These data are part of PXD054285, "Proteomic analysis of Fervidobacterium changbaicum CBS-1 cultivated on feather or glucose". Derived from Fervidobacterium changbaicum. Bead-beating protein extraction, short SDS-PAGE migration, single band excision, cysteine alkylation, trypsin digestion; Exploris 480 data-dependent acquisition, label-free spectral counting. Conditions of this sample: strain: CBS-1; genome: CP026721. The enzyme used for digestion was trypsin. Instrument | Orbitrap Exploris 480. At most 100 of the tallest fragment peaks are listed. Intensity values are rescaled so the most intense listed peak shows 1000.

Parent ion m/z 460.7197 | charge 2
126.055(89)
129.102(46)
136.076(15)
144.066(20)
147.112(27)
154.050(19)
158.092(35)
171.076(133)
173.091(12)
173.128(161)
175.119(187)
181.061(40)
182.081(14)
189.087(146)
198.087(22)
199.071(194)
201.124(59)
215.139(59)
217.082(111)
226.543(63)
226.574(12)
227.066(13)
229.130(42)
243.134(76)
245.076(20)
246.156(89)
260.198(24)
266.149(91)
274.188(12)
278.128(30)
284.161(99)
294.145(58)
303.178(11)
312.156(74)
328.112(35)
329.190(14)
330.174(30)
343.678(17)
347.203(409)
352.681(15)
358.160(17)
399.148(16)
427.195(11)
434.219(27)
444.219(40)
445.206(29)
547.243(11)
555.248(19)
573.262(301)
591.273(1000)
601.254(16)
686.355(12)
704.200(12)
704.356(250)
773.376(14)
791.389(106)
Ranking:
- ESIEDTAR - firm
PTMs: none
Elemental formula: C36H61N11O17
Mass error: +0.2 ppm
Matched intensity: 78%
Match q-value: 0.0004
Protein match: Ornithine carbamoyltransferase (argF, A0ABX5QQI8)
Location: 89-96
Taxon: Fervidobacterium changbaicum
Stretches of unproven order: E4-D5
Peak labels: y1 175.119, y2 246.156, y3 347.203, y5 591.273, y6 704.356, y6++ 352.681, y7 791.389, b2 217.082, y1-NH3 158.092, y2-NH3 229.130, y3-H2O 329.190, y3-NH3 330.174, y4-H2O 444.219, y4-NH3 445.206, y5-H2O 573.262, y6-H2O++ 343.678, y7-H2O 773.376, b2-H2O 199.071, b3-H2O 312.156, a2 189.087, internal TA 173.091, internal SI-CO 173.128, internal SI 201.124, internal IE-CO 215.139, internal ED-H2O 227.066, internal IE 243.134, internal ED 245.076, internal IED 358.160